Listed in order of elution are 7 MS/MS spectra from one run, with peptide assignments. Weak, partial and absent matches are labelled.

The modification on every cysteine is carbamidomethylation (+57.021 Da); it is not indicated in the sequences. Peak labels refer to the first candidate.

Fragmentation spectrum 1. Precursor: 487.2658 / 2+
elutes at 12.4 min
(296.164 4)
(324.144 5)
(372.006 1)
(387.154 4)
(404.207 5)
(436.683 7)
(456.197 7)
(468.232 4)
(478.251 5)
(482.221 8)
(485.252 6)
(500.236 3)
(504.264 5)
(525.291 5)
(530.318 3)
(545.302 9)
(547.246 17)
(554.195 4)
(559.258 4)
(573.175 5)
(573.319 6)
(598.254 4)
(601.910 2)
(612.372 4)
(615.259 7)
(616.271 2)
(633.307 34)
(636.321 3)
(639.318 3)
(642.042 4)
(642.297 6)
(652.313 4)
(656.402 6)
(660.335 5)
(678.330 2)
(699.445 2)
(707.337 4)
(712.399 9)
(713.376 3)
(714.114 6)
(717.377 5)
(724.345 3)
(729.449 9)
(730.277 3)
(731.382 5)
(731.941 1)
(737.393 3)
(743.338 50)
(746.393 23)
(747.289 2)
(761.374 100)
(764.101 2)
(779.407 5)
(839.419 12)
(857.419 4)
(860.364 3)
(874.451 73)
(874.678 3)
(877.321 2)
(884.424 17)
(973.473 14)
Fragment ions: internal QEE at 387.154, p-H2O^2 at 478.251, internal LQEE at 500.236, y4 at 504.264, y5-NH3 at 616.271, y5 at 633.307, b6 at 712.399, y6 at 761.374, y7-NH3 at 857.419, y7 at 874.451
Putative peptide: VLQEELDK
Confidence in the match: 0.75
Neutral mass: 972.517 Da

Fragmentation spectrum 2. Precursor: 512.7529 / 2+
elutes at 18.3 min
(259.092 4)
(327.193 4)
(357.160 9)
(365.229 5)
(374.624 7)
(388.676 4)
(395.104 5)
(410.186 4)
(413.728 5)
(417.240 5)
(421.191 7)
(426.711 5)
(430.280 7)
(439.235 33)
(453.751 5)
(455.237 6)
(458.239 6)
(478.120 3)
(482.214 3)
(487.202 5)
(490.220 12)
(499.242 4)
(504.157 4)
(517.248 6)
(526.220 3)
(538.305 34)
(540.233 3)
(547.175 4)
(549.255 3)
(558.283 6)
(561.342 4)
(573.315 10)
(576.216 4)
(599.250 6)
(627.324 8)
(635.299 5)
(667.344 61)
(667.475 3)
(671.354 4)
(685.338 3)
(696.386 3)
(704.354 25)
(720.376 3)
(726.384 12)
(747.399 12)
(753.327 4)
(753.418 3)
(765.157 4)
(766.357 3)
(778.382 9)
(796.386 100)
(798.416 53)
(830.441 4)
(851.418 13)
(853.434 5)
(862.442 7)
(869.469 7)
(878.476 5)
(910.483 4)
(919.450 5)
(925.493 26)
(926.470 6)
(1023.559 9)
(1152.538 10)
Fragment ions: y3 at 439.235, y7^2 at 455.237, b4 at 487.202, y4 at 538.305, y5 at 667.344, y6-H2O at 778.382, y6 at 796.386
Putative peptide: DLEEVYTR
Confidence in the match: 0.85
PTMs: none
Mass error: +3.9 ppm
Cleavages seen: 5 of 7
Neutral mass: 1023.491 Da

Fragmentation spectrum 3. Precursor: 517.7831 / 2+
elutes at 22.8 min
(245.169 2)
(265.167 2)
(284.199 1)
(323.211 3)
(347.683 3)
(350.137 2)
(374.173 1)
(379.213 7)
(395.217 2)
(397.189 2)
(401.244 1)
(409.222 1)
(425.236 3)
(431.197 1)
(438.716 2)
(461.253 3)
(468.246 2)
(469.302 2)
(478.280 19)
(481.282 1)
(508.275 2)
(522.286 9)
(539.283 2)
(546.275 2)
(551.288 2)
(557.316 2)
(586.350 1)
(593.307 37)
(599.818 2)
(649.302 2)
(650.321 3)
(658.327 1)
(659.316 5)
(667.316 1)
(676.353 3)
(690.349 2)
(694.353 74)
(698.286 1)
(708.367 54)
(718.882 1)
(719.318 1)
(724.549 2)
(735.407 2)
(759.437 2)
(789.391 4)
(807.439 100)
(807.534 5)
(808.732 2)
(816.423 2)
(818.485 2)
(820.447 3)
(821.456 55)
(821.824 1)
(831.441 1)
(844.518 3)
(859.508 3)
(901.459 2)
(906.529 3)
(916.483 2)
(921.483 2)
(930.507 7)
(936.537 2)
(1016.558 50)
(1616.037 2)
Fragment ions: b3-H2O at 323.211, y6^2 at 347.683, y3 at 379.213, y7-H2O^2 at 395.217, b4-NH3 at 425.236, y4-NH3 at 461.253, y4 at 478.280, b5-H2O at 539.283, y5 at 593.307, y6-H2O at 676.353, y6 at 694.353, y7 at 807.439
Putative peptide: QVITDVGFR
Confidence in the match: 0.95
PTMs: none
Mass error: -3.9 ppm
Cleavages seen: 5 of 8
Neutral mass: 1033.552 Da

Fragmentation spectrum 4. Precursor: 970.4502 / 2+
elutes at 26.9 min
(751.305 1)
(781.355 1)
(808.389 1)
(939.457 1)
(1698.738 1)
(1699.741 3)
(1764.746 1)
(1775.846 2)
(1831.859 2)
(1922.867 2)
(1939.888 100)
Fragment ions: y7 at 808.389, y15 at 1698.738, p at 1939.888
Putative peptide: LGAPTPDEM[Oxidation]GFCDSVTVK
Confidence in the match: 0.60
Neutral mass: 1938.886 Da

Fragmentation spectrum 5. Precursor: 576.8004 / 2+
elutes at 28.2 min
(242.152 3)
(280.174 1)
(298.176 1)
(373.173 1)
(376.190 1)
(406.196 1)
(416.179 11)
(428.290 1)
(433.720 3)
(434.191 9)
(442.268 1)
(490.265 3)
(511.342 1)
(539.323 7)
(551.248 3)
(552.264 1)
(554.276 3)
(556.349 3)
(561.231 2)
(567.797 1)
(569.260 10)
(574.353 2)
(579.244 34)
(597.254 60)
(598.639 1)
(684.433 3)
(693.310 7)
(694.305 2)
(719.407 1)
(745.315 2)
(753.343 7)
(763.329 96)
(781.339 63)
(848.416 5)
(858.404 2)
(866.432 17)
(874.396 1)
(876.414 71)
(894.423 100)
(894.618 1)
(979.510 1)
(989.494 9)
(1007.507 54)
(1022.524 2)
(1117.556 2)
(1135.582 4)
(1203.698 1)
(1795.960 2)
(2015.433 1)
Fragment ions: no assignments
Putative peptide: none found
Neutral mass: 1151.586 Da

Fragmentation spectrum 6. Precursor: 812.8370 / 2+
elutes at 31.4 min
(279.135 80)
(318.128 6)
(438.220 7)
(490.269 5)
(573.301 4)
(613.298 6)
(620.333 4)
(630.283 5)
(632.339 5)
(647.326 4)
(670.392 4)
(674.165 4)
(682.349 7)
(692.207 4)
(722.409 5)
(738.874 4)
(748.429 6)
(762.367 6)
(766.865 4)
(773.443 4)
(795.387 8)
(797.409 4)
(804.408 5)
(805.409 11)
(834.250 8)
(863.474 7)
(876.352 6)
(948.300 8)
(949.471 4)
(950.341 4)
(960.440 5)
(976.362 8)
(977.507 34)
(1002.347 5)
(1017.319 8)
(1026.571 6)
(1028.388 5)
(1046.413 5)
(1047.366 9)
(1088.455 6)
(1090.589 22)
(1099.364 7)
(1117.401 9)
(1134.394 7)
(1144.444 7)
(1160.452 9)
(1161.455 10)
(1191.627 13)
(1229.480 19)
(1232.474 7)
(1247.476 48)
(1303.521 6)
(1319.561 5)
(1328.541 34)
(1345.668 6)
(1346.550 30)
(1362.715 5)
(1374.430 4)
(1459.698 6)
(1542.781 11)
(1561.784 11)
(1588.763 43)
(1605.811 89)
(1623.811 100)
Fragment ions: no assignments
Putative peptide: no confident match
Neutral mass: 1623.659 Da

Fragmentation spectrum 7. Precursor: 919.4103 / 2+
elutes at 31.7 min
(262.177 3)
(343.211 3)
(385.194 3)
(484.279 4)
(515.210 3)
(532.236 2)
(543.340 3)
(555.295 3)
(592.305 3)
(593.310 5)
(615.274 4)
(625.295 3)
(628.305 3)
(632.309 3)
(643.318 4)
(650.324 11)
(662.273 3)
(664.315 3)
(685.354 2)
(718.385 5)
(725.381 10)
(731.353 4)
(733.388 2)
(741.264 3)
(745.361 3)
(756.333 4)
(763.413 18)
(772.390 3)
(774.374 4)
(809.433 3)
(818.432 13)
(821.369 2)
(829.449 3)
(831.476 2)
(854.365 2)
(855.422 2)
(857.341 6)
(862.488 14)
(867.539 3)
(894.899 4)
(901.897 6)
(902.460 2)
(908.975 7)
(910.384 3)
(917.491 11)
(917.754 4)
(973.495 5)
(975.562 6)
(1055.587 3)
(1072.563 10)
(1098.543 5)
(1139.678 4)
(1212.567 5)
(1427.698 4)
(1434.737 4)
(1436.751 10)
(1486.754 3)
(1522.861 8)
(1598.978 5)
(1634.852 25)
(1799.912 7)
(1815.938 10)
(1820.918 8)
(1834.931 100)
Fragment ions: no assignments
Putative peptide: no peptide assigned
Neutral mass: 1836.806 Da
A peptide near this m/z would explain some peaks: TVLSTNDEIVLGSYAPR (2+), giving y3 at 343.211, y6 at 650.324, b7 at 731.353, y7 at 763.413, y9 at 975.562

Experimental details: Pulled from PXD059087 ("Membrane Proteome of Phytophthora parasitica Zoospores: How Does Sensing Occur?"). Organism: Phytophthora nicotianae. The sample: material: zoospore flagella membrane fraction; time: zoospore stage; medium: V8 liquid medium, then 2% water agar for 7 days, zoospores released in water; extract: membrane-enriched (Mem-PER), SDS-PAGE gel band in-gel tryptic digest. The digest was prepared with trypsin. The mass spectrometer was timsTOF Pro.